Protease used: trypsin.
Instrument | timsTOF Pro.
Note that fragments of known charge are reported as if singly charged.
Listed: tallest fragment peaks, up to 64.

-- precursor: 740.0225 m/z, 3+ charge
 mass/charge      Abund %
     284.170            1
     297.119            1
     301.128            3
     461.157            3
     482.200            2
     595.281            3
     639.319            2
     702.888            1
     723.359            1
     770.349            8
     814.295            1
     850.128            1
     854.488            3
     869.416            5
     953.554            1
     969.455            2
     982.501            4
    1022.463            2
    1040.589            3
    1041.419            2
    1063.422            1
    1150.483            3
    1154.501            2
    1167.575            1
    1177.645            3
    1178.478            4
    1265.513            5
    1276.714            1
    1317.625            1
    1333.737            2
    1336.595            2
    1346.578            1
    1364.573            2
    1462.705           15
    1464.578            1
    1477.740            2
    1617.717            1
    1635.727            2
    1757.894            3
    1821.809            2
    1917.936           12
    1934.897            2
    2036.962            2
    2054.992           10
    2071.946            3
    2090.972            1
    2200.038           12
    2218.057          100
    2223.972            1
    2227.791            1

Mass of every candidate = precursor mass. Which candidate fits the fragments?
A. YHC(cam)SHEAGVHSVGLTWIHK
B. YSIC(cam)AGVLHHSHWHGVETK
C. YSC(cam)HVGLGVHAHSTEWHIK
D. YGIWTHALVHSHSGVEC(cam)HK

Select A (YHC(cam)SHEAGVHSVGLTWIHK).

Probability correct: 99%
Peak annotations: 284.170 (y2); 854.488 (y7); 953.554 (y8); 1040.589 (y9); 1177.645 (y10); 1276.714 (y11); 1333.737 (y12); 702.888 (y13²⁺); 1757.894 (y16); 1917.936 (y17); 2054.992 (y18); 301.128 (b2); 461.157 (b3); 814.295 (b6); 1041.419 (b9); 1178.478 (b10); 1265.513 (b11); 1364.573 (b12); 1635.727 (b15); 1821.809 (b16); 1934.897 (b17); 2071.946 (b18); 2036.962 (y18-H2O); 1346.578 (b12-H2O); 1617.717 (b15-H2O); 1150.483 (a10); 2218.057 (parent)